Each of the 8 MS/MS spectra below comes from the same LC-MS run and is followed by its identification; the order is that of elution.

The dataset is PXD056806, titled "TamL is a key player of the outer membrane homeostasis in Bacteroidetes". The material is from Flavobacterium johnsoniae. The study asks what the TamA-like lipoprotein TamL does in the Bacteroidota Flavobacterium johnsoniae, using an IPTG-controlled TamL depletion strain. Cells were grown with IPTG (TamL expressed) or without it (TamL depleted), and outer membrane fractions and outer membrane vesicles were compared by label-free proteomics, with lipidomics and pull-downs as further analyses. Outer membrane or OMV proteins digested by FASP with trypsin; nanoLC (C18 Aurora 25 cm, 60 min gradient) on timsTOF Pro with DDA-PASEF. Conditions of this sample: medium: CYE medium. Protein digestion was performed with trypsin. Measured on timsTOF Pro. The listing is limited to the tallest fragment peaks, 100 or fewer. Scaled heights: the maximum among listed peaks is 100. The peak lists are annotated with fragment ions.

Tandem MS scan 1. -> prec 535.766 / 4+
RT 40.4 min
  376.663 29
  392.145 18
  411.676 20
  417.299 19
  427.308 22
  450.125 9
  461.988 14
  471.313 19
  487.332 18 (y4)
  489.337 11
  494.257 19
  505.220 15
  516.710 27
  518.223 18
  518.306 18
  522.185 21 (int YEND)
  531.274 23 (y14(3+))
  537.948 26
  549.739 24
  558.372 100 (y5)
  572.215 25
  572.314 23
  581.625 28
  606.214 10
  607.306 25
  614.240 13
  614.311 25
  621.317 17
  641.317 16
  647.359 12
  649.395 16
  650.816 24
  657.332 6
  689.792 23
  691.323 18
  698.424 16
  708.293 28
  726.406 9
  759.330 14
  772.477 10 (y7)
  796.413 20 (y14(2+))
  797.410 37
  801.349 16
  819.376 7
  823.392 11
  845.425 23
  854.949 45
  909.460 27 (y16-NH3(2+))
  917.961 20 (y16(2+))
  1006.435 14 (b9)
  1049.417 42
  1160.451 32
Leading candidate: AAYENDEGRYAQDVAALKR
Estimated probability: 90%
Chemical formula: C91H142N28O32
Matched intensity: 23%
Bonds covered: 6 of 18

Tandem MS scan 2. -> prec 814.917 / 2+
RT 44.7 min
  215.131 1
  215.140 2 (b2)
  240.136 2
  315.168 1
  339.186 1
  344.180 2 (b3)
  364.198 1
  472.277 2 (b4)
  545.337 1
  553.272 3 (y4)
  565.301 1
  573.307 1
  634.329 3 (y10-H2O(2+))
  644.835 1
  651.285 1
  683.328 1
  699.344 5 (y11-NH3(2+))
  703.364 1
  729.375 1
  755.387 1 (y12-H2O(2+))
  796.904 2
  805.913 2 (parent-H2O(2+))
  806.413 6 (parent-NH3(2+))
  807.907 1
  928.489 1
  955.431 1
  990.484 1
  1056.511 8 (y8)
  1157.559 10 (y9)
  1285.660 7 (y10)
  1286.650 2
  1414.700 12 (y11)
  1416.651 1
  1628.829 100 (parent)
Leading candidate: TIEKTELNFQSYR
Estimated probability: 90%
Chemical formula: C72H113N19O24
Matched intensity: 86%
Bonds covered: 5 of 12

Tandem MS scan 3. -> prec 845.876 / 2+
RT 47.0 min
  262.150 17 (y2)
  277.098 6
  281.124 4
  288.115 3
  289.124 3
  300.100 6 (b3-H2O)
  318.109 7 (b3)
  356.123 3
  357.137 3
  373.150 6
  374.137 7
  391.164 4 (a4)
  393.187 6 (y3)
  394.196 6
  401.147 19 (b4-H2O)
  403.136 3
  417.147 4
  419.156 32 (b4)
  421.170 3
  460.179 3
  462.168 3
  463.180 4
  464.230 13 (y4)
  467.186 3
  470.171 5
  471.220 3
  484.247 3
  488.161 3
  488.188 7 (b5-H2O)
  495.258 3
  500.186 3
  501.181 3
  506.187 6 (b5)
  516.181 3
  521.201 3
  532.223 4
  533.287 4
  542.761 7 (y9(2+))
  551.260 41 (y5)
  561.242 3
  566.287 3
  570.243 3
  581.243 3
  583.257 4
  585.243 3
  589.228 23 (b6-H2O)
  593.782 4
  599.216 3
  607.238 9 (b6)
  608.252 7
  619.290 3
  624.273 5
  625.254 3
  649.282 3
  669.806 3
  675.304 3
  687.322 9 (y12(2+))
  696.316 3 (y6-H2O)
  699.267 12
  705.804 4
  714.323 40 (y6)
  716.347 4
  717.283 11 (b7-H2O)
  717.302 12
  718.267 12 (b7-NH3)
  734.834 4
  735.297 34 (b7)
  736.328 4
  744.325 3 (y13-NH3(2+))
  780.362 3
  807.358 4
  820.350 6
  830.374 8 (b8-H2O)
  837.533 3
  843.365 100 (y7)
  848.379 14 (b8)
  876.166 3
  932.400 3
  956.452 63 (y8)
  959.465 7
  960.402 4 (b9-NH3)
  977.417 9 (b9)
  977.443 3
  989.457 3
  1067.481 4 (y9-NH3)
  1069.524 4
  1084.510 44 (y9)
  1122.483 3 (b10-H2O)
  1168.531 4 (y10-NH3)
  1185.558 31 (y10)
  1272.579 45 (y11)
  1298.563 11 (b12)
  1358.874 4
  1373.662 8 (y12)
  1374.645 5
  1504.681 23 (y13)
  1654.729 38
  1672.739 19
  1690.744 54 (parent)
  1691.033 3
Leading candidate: ADMTSTQIEYSAMSR
Estimated probability: 99%
Chemical formula: C68H111N19O27S2
Matched intensity: 71%
Bonds covered: 12 of 14

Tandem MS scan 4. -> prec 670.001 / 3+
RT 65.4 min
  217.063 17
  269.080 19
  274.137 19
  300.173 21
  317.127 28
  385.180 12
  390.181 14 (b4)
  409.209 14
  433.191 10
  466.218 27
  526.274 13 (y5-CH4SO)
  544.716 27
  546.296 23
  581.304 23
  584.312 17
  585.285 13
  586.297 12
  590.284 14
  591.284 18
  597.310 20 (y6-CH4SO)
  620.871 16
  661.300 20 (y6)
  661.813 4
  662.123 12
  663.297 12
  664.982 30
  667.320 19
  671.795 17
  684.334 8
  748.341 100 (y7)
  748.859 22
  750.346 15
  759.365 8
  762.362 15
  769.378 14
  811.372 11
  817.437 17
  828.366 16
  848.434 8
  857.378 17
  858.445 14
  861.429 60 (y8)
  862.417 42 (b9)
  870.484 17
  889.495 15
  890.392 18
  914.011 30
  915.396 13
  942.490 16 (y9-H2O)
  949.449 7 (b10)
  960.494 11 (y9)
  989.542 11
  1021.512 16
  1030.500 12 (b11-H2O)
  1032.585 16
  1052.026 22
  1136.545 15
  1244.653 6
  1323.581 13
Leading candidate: GFANSNLASSVVLSAGM(ox)NPR
Estimated probability: 90%
Chemical formula: C84H138N26O29S
Matched intensity: 29%
Bonds covered: 7 of 19

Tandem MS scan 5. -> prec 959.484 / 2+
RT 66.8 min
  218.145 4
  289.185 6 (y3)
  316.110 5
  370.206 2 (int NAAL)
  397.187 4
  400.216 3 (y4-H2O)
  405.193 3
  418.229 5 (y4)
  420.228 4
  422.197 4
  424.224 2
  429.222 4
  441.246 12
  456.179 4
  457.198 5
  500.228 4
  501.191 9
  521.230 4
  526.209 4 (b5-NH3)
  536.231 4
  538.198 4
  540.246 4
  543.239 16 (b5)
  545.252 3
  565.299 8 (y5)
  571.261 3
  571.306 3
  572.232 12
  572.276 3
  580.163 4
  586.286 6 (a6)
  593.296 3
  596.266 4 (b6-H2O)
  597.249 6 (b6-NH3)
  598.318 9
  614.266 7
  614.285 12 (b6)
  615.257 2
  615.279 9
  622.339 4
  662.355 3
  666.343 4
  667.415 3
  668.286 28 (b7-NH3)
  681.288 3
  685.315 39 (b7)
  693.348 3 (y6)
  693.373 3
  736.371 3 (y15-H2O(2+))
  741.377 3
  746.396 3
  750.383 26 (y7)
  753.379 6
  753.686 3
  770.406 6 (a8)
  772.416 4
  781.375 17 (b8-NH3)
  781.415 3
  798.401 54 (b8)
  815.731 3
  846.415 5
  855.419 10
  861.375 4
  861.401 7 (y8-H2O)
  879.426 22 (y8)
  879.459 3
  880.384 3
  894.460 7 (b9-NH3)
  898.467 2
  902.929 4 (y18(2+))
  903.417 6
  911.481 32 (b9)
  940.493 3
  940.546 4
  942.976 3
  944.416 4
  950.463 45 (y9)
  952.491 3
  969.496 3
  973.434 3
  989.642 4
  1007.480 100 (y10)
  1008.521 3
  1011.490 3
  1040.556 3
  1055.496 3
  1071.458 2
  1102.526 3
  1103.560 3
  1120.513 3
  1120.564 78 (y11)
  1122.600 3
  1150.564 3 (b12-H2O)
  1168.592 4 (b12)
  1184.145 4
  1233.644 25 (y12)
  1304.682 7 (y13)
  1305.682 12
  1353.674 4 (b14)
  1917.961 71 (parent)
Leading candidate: IDEANAALLGAEGQFEAAK
Estimated probability: 99%
Chemical formula: C83H132N22O30
Matched intensity: 70%
Bonds covered: 13 of 18

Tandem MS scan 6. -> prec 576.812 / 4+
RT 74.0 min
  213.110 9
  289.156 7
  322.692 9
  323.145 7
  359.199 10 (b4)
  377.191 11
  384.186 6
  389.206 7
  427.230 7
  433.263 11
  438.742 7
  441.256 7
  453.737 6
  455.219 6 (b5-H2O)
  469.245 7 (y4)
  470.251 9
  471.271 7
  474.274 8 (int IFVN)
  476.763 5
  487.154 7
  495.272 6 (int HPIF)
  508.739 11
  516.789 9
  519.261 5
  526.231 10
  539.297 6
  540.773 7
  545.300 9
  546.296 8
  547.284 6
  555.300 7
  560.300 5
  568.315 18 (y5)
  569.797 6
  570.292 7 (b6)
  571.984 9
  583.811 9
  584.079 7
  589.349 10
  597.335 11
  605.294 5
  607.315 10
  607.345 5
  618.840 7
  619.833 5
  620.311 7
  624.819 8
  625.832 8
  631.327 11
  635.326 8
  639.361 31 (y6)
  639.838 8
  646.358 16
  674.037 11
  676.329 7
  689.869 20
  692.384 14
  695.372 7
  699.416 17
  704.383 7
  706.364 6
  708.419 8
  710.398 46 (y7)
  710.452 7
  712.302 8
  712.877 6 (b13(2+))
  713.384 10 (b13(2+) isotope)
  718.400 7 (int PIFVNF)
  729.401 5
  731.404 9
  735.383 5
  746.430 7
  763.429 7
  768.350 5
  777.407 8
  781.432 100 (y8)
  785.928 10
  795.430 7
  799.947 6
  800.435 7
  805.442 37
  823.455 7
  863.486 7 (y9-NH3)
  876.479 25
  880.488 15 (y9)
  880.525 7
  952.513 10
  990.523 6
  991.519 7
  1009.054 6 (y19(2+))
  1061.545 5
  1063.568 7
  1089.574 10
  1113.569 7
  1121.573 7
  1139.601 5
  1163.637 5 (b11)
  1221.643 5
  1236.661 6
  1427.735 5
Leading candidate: STVANPHPIFVNFVAAAVNAHK
Estimated probability: 90%
Chemical formula: C106H162N30O28
Matched intensity: 30%
Bonds covered: 10 of 21

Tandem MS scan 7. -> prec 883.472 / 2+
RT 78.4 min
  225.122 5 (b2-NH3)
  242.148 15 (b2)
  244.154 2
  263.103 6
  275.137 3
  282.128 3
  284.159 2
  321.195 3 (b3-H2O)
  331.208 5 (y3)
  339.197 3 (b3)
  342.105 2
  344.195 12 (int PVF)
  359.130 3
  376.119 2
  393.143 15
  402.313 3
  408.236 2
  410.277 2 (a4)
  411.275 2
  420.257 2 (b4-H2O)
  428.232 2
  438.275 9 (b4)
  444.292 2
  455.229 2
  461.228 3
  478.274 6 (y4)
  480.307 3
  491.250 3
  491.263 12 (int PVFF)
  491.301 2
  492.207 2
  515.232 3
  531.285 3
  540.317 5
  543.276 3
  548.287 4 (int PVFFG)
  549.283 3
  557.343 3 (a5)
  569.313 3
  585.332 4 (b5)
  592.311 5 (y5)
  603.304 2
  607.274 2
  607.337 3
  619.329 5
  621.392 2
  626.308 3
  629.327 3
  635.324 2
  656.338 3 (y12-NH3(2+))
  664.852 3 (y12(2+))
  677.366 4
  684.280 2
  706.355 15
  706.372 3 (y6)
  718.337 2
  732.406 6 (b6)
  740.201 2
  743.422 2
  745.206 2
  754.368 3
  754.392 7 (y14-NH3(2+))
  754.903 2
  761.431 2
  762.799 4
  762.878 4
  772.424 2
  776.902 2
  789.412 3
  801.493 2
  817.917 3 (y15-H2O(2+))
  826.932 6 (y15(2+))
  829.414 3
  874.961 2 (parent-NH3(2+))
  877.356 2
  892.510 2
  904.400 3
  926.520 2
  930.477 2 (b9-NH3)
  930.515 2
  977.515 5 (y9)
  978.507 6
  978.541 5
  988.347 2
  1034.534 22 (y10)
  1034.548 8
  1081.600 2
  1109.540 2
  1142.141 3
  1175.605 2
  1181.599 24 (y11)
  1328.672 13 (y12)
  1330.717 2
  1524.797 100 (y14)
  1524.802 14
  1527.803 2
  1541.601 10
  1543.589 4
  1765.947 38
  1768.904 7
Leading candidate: IQPVFFGSALNNFGVR
Estimated probability: 99%
Chemical formula: C83H124N22O21
Matched intensity: 51%
Bonds covered: 11 of 15

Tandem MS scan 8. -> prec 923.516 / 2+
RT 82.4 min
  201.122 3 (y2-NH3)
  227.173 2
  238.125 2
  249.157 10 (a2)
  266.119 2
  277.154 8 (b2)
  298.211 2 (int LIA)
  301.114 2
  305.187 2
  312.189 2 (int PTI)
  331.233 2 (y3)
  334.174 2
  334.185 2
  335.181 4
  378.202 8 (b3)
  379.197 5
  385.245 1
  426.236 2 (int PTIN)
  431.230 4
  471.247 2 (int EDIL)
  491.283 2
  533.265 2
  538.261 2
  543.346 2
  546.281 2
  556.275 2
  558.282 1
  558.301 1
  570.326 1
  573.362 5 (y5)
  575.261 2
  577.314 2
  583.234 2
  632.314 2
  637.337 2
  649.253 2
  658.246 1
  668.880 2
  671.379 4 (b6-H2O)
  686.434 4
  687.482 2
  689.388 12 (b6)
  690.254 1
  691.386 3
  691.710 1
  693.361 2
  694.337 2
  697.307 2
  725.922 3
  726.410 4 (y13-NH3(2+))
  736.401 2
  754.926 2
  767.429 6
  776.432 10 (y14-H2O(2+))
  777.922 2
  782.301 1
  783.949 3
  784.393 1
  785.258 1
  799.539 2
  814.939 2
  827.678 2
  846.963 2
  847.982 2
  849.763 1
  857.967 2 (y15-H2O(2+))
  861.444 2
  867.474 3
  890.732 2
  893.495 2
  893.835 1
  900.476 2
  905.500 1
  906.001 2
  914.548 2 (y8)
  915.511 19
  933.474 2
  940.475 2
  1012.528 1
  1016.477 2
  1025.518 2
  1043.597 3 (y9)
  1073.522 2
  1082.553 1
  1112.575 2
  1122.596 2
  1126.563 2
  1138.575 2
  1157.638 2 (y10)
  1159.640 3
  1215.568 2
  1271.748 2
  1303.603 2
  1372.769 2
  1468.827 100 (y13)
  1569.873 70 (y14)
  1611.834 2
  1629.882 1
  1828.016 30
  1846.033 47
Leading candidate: IYTPTINEDILELIAK
Estimated probability: 99%
Chemical formula: C85H140N18O27
Matched intensity: 50%
Bonds covered: 7 of 15